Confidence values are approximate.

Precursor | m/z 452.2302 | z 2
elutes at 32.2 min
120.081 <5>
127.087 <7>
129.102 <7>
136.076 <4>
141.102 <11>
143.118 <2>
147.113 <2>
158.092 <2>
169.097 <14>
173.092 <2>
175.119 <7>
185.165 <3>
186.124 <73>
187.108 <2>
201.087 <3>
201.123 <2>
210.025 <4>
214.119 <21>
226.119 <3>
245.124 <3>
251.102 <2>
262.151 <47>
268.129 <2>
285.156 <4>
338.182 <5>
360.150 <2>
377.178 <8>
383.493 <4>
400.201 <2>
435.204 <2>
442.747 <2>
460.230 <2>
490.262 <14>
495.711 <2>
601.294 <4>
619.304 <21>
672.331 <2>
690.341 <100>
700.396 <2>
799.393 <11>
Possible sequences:
- NVAEIDSR 0.99
Theoretical neutral mass: 902.4458 Da
Bond coverage: 6 of 7
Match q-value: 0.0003
Protein's organism: Candida albicans
Residues the ladder does not order: N1-V2
Peaks accounted for: 158.092 = y1-NH3, 173.092 = internal-AE-CO, 175.119 = y1, 186.124 = a2, 201.087 = internal-AE, 214.119 = b2, 245.124 = y2-NH3, 262.151 = y2, 268.129 = b3-NH3, 285.156 = b3, 360.150 = y3-NH3, 377.178 = y3, 490.262 = y4, 601.294 = y5-H2O, 619.304 = y5, 672.331 = y6-H2O, 690.341 = y6

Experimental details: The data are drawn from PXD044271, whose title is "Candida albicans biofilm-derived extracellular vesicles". Derived from Candida albicans. Experimental condition: strain: SC5314; material: biofilm-derived extracellular vesicles; medium: RPMI 1640 with HEPES; time: 48 h biofilm growth. Enzyme used for proteolysis: trypsin. MS instrument: Q Exactive HF.